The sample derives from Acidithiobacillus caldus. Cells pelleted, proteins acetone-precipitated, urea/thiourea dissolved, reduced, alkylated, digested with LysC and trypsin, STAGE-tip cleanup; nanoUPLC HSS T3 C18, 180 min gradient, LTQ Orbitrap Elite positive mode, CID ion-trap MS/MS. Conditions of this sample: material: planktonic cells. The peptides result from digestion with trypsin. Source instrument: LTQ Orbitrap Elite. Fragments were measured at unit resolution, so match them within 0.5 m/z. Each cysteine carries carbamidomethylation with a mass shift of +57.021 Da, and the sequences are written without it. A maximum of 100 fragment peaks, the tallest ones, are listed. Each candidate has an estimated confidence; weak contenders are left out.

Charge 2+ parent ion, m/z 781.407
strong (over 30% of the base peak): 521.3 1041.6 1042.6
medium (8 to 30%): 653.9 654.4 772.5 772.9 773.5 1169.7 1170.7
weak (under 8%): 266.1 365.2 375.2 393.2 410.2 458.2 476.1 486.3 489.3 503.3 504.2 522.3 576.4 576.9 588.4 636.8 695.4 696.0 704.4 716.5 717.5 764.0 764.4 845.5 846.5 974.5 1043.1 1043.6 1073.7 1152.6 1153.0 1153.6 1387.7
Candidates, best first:
- GPTHQPVEQVNSLR (0.99)
Mods: none
Chemical formula: C66H108N22O22
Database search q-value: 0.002
From protein: Transketolase (BAE27_14770, A0A1E7YWH2)
Observed mass: 1560.799 Da
Cleavage: one end was not made by the enzyme
Order taken from the database: G1-P2, P6-V7, N11-L13
Explained peaks:
393.2 b4+
489.3 y4+
503.3 b5-H2O+
521.3 b5+
522.3 b5+ isotope
588.4 y5+
653.9 y11++
695.4 y12-H2O++
704.4 y12++
716.5 y6+
717.5 b7+
772.5 parent-H2O++
845.5 y7+
846.5 b8+
974.5 b9+
1041.6 y9+
1042.6 y9+ isotope
1152.6 y10-NH3+
1169.7 y10+
1170.7 y10+ isotope
1387.7 b13+